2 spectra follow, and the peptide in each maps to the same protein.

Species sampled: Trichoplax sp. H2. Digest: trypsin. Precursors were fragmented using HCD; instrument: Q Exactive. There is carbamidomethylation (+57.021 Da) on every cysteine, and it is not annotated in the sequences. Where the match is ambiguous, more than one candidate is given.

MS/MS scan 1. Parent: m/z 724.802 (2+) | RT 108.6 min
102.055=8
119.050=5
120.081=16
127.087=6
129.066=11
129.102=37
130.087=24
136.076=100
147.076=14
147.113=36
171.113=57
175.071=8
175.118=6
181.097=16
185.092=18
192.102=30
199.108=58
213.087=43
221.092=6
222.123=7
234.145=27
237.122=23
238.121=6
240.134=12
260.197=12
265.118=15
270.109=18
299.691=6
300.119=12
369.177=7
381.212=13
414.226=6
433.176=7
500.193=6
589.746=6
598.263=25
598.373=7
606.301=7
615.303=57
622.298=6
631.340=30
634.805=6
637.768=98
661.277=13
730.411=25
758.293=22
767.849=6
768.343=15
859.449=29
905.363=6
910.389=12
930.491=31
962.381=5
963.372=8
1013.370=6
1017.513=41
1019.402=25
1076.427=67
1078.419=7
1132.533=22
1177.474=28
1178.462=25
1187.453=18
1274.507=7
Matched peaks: y1 at 147.113; y2 at 234.145; y3 at 381.212; y5 at 598.263; y6 at 758.293; y7 at 905.363; y8 at 962.381; y9 at 1019.402; y10 at 1076.427; y11 at 1177.474; y12^2 at 637.768; b2 at 175.071; y1-H2O at 129.102; y1-NH3 at 130.087; a2 at 147.076; imm. F at 120.081
Top candidate: SSPTGGGFCGCFSK (very strong, 99%)
Probable second peptide in the scan: YGPDSAEVNEQIK/2 at m/z 725.35, with b2 at 221.092; y2 at 260.197; y5 at 631.340; y6 at 730.411; y7 at 859.449; y8 at 930.491; y9 at 1017.513

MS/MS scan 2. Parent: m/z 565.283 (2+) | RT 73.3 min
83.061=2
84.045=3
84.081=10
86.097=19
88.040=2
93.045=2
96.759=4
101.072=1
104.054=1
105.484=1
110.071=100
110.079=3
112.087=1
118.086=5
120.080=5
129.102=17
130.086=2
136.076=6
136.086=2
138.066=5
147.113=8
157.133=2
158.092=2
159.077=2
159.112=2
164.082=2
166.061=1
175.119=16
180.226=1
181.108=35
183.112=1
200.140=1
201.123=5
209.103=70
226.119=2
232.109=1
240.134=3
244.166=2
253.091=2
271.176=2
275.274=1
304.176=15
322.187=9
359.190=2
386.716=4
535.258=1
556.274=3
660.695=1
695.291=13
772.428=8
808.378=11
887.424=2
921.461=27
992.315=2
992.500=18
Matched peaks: y1 at 175.119; y5 at 695.291; y6 at 808.378; y7 at 921.461; y8 at 992.500; b2 at 209.103; b3 at 322.187; y1-NH3 at 158.092; y2-NH3 at 271.176; b3-H2O at 304.176; a2 at 181.108; prec-H2O^2 at 556.274; internal SI-H2O at 183.112; internal SI at 201.123; imm. L/I at 86.097; imm. H at 110.071; imm. R-NH3 at 112.087
Top candidate: HALICCSIR (very strong, 99%)

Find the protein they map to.
Calpain catalytic domain-containing protein (TRIADDRAFT_36865, B3RIE5, Trichoplax adhaerens).

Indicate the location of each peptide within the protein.
HALICCSIR (226-234), SSPTGGGFCGCFSK (499-512).

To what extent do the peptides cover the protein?
4% (23 of 647 residues).